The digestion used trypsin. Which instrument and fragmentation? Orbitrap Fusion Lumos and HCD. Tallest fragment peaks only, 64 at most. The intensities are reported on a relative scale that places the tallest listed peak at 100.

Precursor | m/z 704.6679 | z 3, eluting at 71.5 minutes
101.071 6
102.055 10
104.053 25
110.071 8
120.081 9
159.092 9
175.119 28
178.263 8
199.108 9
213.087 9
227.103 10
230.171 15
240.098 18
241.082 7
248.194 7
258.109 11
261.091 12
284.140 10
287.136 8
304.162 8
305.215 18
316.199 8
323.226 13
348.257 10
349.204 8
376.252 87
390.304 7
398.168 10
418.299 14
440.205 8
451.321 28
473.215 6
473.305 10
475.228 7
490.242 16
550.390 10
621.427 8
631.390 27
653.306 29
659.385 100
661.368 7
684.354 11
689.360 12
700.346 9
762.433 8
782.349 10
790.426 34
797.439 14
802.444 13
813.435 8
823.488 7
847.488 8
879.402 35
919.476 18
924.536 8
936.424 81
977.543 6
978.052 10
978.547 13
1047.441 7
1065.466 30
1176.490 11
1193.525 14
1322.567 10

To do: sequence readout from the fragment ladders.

Charge 3+ and m/z 704.6679 put the neutral mass of the precursor at 2110.982 Da.

In the y series, reading runs from the C-terminus and begins at water plus a proton (19.018):
y1 175.119: +156.101 = R
y2 304.162: +129.043 = E
y3 490.242: +186.080 = W
y4 653.306: +163.064 = Y
y5 782.349: +129.043 = E
y6 879.402: +97.053 = P
y7 936.424: +57.022 = G
y8 1065.466: +129.042 = E
y9 1193.525: +128.059 = Q
y10 1322.567: +129.042 = E
From the end of the y ladder to the whole peptide (MH+): 789.42 = a gap that this step does not resolve

In the b series, reading runs from the N-terminus and begins at a proton (1.007):
b1 376.252: +375.245 = A with the terminal +304.21
b2 473.305: +97.053 = P
b3 659.385: +186.080 = W
b4 790.426: +131.041 = M
b5 919.476: +129.050 = E

Spectrum assigned to (+304.21)-APWMEQEGPEYWER (calc. 2110.974 Da).

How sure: 0.99
Peak labels:
175.119,y(1)
304.162,y(2)
490.242,y(3)
653.306,y(4)
782.349,y(5)
879.402,y(6)
440.205,y(6)^2
936.424,y(7)
1065.466,y(8)
1193.525,y(9)
1322.567,y(10)
376.252,b(1)
473.305,b(2)
659.385,b(3)
790.426,b(4)
919.476,b(5)
287.136,y(2)-17
473.215,y(3)-17
1176.490,y(9)-17
348.257,a(1)
631.390,a(3)
762.433,a(4)
199.108,internal-PE-28
227.103,internal-PE
240.098,internal-EQ-18
258.109,internal-EQ
261.091,internal-ME
284.140,internal-PW
101.071,imm Q
102.055,imm E
104.053,imm M
159.092,imm W
305.215,intact tag